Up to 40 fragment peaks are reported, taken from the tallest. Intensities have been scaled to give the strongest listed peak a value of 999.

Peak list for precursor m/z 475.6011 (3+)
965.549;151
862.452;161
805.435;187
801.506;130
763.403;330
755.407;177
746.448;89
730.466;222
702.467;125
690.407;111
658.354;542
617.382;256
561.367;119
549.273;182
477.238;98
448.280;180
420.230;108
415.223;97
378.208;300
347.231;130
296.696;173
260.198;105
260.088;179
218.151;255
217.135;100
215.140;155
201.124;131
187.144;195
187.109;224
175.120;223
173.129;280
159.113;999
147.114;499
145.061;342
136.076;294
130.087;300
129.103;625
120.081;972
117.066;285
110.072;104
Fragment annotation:
m/z 120.081: immonium F
m/z 175.120: y1
m/z 217.135: a2
m/z 378.208: y7²⁺
m/z 658.354: y6
m/z 755.407: y7
m/z 965.549: y9
Leading candidate: FPSKPLPPSEAVR
P(correct): 0.90
Elemental formula: C66H105N17O18
Precursor mass error: -0.6 ppm
Intensity explained: 24%
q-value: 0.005
Neutral mass: 1423.781 Da
Probably mixed in: SGDELTSLK (2+), giving b2 145.061, y1 147.114, b3 260.088, y2 260.198, y3 347.231, y4 448.280, y5 561.367, y6 690.407, y7 805.435, y8 862.452

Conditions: Digested with trypsin. The data were collected using HCD fragmentation.